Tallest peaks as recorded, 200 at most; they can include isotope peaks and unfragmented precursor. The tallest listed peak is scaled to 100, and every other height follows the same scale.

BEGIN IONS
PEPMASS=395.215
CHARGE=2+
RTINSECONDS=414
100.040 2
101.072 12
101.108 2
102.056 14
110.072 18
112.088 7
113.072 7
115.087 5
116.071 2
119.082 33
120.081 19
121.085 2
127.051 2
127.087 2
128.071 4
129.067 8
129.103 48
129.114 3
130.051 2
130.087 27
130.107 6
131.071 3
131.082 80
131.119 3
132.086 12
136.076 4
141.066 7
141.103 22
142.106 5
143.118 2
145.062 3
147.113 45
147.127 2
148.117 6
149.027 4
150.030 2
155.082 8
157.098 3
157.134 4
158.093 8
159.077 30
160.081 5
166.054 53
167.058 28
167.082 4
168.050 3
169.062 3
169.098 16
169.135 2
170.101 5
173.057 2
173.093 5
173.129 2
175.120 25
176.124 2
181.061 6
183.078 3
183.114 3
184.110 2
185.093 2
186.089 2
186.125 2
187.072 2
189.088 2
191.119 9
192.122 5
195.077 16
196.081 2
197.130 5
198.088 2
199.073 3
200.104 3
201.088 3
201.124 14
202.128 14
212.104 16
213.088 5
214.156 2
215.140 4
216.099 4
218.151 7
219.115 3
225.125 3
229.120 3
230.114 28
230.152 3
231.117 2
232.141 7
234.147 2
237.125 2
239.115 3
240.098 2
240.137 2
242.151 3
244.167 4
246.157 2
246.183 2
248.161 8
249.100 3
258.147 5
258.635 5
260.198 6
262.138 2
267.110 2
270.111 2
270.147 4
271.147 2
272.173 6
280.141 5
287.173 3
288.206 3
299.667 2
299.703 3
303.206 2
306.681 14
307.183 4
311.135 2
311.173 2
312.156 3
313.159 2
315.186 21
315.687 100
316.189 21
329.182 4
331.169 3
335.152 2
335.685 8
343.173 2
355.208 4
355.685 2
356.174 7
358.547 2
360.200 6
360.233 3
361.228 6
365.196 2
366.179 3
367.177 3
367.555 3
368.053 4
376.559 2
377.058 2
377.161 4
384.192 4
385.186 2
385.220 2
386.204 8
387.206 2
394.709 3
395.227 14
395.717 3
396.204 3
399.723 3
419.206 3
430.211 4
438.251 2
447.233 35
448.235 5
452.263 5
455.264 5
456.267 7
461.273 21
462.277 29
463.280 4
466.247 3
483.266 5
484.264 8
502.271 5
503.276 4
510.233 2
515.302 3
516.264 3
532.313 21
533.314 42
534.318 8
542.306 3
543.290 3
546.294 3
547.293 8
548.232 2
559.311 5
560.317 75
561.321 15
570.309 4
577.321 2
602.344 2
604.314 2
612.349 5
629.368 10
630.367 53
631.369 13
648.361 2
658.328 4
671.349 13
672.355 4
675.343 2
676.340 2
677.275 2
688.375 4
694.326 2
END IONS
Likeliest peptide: TQLSQGR
Reliability: 99%
Runners-up: -
PTMs: none | Explained intensity: 18% | Protein match: Protein LSM14 homolog A (LSM14A, Q8ND56) | Protein positions: 175-181 | Taxon: Homo sapiens
Fragment assignments:
* 175.120 = y1
* 232.141 = y2
* 360.200 = y3
* 447.233 = y4
* 560.317 = y5
* 688.375 = y6
* 230.114 = b2
* 158.093 = y1-NH3
* 343.173 = y3-NH3
* 430.211 = y4-NH3
* 542.306 = y5-H2O
* 543.290 = y5-NH3
* 671.349 = y6-NH3
* 335.685 = y6-H2O^2
* 212.104 = b2-H2O
* 213.088 = b2-NH3
* 101.072 = Q immonium
* 112.088 = R-NH3 immonium
* 129.114 = R immonium
* 176.124 = y1 isotope
* 231.117 = b2 isotope
* 448.235 = y4 isotope
* 561.321 = y5 isotope
* 672.355 = y6-NH3 isotope

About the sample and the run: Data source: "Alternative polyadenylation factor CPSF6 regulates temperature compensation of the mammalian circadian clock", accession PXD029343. The origin of the sample is Homo sapiens. Sample conditions: strain: U-2 OS; material: cells. Proteolysis was carried out with trypsin. Run on Q Exactive HF, fragmented with HCD.